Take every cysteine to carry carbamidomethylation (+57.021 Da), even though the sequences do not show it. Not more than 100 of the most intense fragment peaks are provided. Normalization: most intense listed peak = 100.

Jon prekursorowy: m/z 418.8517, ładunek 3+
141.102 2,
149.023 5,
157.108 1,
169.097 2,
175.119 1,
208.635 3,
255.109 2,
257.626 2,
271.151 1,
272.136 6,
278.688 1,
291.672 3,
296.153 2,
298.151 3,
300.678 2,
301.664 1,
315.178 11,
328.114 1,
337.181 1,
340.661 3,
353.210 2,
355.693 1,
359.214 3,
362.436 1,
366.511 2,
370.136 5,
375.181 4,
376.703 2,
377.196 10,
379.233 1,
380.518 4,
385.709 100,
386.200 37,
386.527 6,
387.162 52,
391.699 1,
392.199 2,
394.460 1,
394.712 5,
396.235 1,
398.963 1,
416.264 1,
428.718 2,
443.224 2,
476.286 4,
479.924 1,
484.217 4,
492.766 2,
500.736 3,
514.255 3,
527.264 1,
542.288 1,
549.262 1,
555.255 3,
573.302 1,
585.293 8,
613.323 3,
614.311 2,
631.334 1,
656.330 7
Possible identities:
1. RDDPAARMS(ph)R (confident)
Mods: phosphorylation on S9 | Theoretical neutral mass: 1253.5336 Da | Matched intensity: 56% | Bonds covered: 6 of 9 | Source protein: KH domain-containing, RNA-binding, signal transduction-associated protein 1 (KHDRBS1, Q07666) | Residues: 4-13
Assigned peaks: 141.10 [int. PA-CO], 157.11 [y1-H2O], 169.10 [int. PA], 175.12 [y1], 255.11 [b2-NH3], 272.14 [b2], 301.66 [y5-H3PO4++], 328.11 [int. DDP], 337.18 [y6-H3PO4++], 370.14 [b3-NH3], 375.18 [y3-H3PO4], 385.71 [y7-H3PO4++], 387.16 [b3], 391.70 [b7++], 396.24 [int. PAAR], 443.22 [y8-H3PO4++], 484.22 [b4], 500.74 [y9-H3PO4++], 527.26 [a5], 555.26 [b5]

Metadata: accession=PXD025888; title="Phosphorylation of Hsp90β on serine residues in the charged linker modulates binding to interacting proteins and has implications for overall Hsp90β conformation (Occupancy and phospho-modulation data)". Organism: Homo sapiens. Measured on Orbitrap Fusion.